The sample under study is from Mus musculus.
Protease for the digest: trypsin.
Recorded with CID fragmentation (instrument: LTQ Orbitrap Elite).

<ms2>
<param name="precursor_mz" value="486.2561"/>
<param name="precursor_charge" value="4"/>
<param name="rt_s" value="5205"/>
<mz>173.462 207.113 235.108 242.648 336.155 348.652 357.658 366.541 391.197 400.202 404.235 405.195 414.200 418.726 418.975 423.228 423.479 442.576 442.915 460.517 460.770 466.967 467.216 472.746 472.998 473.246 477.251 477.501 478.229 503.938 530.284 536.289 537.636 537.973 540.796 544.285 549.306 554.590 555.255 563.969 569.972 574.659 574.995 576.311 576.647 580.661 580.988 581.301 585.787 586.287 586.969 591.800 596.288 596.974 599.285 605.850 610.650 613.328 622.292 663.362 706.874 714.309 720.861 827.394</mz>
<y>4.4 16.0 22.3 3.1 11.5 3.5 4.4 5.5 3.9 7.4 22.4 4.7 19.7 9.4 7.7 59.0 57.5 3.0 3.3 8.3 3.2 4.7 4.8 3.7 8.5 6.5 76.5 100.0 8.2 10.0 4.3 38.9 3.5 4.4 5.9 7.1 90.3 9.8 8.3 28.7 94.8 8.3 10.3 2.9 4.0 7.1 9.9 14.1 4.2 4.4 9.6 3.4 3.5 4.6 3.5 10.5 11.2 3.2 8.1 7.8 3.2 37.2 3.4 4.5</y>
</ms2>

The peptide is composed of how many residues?
It contains 17 residues.

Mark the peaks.
242.648 is y4 2+; 613.328 is y5; 549.306 is y9 2+; 366.541 is y9 3+; 605.850 is y10 2+; 404.235 is y10 3+; 663.362 is y11 2+; 442.576 is y11 3+; 706.874 is y12 2+; 503.938 is y13 3+; 536.289 is y14 3+; 569.972 is y15 3+; 235.108 is b2; 336.155 is b3; 540.796 is y9-NH3 2+; 599.285 is b6-H2O; 714.309 is b7-H2O; 827.394 is b8-H2O; 720.861 is b13-H2O 2+; 207.113 is a2; 442.915 is y11 3+ 13C

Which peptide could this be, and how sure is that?
AYTPPSDLQSRLESHIK
Match confidence: 0.99
Lower-ranked matches: -

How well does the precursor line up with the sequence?
Taking 486.2562 as the calculated m/z, the error equals -0.2 ppm.

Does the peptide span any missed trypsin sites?
Cleavage did not occur after R11; the total is 1.

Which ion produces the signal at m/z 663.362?
The peak at m/z 663.362 belongs to y11 2+, i.e. the last 11 residues (DLQSRLESHIK), charge 2+.